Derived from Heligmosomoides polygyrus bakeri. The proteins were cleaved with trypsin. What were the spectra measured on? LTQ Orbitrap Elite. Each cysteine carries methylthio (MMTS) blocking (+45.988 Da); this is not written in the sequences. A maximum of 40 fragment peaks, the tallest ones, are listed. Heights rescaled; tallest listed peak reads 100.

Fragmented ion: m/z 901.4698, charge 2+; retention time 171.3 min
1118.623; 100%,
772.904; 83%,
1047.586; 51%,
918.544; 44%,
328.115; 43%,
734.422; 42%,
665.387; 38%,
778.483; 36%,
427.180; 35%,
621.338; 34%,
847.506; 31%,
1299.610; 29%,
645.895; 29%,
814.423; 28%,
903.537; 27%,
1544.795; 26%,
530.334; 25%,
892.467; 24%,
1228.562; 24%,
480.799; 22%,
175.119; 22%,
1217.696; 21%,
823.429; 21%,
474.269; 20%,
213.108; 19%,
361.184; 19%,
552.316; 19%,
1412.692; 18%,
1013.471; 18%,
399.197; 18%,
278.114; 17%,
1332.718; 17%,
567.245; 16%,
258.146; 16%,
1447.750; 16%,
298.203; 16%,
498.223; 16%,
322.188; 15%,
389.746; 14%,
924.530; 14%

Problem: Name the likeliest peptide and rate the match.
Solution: VGTPDDVAEAILFLADR (secure, 99%)

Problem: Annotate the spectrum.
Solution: 175.119 is y1, 258.146 is b3, 328.115 is internal PDD, 361.184 is y3, 474.269 is y4, 498.223 is internal PDDVA, 567.245 is b6-H2O, 621.338 is y5, 734.422 is y6, 772.904 is y14²⁺, 814.423 is y15-H2O²⁺, 823.429 is y15²⁺, 847.506 is y7, 892.467 is prec-H2O²⁺, 918.544 is y8, 1047.586 is y9, 1118.623 is y10, 1217.696 is y11, 1332.718 is y12, 1447.750 is y13, 1544.795 is y14

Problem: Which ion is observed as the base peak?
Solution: At m/z 1118.623 the ion is y10, which denotes the last 10 residues (AEAILFLADR), charge 1+.

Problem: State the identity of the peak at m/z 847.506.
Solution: m/z 847.506 is assigned as y7, that is, the last 7 residues (ILFLADR), charge 1+.

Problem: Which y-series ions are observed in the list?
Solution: y1, y3, y4, y5, y6, y7, y8, y9, y10, y11, y12, y13, y14 and y15.

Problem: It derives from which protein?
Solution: Zgc:101858 (HPBE_LOCUS15558, A0A3P8BDV2), residues 184 to 200.